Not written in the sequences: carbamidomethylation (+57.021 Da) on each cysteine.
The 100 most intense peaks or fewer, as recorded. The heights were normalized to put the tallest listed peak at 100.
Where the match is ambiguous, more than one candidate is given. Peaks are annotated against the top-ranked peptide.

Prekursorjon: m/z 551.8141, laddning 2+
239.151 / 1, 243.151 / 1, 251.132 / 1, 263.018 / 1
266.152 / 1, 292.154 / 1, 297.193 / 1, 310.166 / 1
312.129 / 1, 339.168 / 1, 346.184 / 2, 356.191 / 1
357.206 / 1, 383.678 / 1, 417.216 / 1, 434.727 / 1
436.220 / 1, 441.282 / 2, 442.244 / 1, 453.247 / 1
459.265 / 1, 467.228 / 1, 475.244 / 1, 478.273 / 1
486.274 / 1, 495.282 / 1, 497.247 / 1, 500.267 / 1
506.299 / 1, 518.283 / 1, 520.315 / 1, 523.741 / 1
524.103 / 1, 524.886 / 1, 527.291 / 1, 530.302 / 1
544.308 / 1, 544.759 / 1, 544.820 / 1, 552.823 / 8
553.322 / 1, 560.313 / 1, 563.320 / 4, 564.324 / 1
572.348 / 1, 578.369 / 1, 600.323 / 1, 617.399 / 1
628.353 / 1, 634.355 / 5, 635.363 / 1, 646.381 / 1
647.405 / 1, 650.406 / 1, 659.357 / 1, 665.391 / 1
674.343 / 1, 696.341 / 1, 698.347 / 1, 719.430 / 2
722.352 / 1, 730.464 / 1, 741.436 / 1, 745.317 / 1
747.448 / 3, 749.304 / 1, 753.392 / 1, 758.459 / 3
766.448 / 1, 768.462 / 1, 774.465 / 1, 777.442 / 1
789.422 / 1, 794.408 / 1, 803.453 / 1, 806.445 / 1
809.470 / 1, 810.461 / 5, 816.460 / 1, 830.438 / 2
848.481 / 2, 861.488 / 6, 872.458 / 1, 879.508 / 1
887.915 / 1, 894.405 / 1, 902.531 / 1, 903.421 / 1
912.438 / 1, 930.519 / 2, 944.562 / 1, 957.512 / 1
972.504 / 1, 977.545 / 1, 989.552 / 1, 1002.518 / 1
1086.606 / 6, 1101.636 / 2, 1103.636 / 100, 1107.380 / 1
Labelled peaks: 506.299 is y4, 563.320 is y5, 634.355 is y6, 747.448 is y7, 861.488 is y8, 989.552 is y9, 495.282 is y9 2+, 356.191 is b3, 972.504 is y9-NH3, 339.168 is b3-NH3, 564.324 is y5 isotope, 635.363 is y6 isotope
Peptide candidates: {"IQNIAGPVYK": 0.90}
Chemical formula: C51H83N13O14; Monoisotopic mass: 1101.6182 Da; Organism: Flavobacterium johnsoniae; Order taken from the database: P7-K10

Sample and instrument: The sample under study is from Flavobacterium johnsoniae. The proteins had been digested by trypsin. The measurements were made on timsTOF Pro.